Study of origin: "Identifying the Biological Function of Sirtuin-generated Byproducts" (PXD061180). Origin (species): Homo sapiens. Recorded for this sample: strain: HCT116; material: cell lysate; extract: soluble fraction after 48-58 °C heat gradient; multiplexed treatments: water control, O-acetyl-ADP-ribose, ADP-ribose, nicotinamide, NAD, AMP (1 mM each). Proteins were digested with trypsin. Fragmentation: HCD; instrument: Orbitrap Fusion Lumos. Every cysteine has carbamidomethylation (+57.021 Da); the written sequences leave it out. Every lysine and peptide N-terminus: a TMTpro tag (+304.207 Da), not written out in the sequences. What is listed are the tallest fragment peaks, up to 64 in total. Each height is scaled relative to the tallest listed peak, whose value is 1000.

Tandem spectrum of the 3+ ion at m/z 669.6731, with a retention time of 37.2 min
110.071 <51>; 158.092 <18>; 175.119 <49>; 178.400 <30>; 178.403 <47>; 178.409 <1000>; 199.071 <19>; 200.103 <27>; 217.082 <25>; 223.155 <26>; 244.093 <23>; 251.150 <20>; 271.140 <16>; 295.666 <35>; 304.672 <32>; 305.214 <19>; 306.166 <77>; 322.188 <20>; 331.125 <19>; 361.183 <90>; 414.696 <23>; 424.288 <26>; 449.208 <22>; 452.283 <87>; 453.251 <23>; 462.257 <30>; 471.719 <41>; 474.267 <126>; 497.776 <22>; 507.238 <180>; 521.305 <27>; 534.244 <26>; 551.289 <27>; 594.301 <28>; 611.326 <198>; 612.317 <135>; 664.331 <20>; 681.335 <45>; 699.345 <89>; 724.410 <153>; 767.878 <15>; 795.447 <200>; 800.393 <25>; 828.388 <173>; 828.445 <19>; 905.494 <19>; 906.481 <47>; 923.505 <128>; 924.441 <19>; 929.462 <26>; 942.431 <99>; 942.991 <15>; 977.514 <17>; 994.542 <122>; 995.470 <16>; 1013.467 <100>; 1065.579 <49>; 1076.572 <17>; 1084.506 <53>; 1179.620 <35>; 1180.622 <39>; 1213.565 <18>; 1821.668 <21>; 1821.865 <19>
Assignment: FCSENAAQALHLGER
Conf.: confident, 99%
Error: +0.5 ppm
Matched intensity: 60%
Protein: E3 ubiquitin-protein ligase TRIM8 (TRIM8, Q9BZR9)
Species: Homo sapiens
Neutral mass: 2005.997 Da
What each peak is: y1 = 175.119, y3 = 361.183, y4 = 474.267, y5 = 611.326, y5 2+ = 306.166, y6 = 724.410, y7 = 795.447, y8 = 923.505, y8 2+ = 462.257, y9 = 994.542, y9 2+ = 497.776, y10 = 1065.579, y11 = 1179.620, b1 = 452.283, b2 = 612.317, b3 = 699.345, b4 = 828.388, b5 = 942.431, b6 = 1013.467, b7 = 1084.506, y1-NH3 = 158.092, y8-H2O = 905.494, y8-NH3 = 906.481, y8-H2O 2+ = 453.251, y9-NH3 = 977.514, b2-H2O = 594.301, b3-H2O = 681.335, a1 = 424.288, a4 = 800.393, internal-SE-H2O = 199.071, internal-AQ = 200.103, internal-SE = 217.082, internal-LH-CO = 223.155, internal-EN = 244.093, internal-LH = 251.150, internal-AAQ = 271.140, internal-ALH = 322.188, internal-SEN = 331.125, H immonium = 110.071, whole tag = 305.214, y11 isotope = 1180.622